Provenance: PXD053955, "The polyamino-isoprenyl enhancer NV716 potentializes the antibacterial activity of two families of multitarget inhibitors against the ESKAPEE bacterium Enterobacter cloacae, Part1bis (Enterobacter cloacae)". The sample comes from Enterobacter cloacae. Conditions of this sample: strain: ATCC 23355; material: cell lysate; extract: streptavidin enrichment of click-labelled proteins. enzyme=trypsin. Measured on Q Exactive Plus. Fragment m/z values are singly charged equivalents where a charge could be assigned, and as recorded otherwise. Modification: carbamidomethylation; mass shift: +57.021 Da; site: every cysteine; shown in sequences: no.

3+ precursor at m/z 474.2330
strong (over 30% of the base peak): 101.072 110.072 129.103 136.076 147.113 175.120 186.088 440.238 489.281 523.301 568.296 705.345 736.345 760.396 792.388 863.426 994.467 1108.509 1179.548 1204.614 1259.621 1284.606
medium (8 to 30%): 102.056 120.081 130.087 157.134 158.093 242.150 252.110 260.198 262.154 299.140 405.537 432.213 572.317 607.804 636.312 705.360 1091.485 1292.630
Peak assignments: 101.07 -> a2, 110.07 -> Imm-H, 158.09 -> y1-NH3, 175.12 -> y1, 186.09 -> internal AN, 242.15 -> b3, 432.21 -> y8 2+, 440.24 -> y4, 568.30 -> y5, 705.36 -> y6, 792.39 -> y7, 863.43 -> y8, 994.47 -> y9, 1091.49 -> y10-NH3, 1108.51 -> y10, 1179.55 -> y11, 1292.63 -> y12
Potential peptides:
  GALANMASHQGHAR | 99%
Modified residues: none
Theoretical neutral mass: 1419.6790 Da
Mass error: -1.3 ppm
Intensity explained: 47%
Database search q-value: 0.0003
From protein: Formimidoylglutamase (hutG, A0A7H8UJ40)
Organism: Enterobacter cloacae
Neutral mass: 1419.677 Da
Order not fixed by the main ion series: G1-A2, G11-A13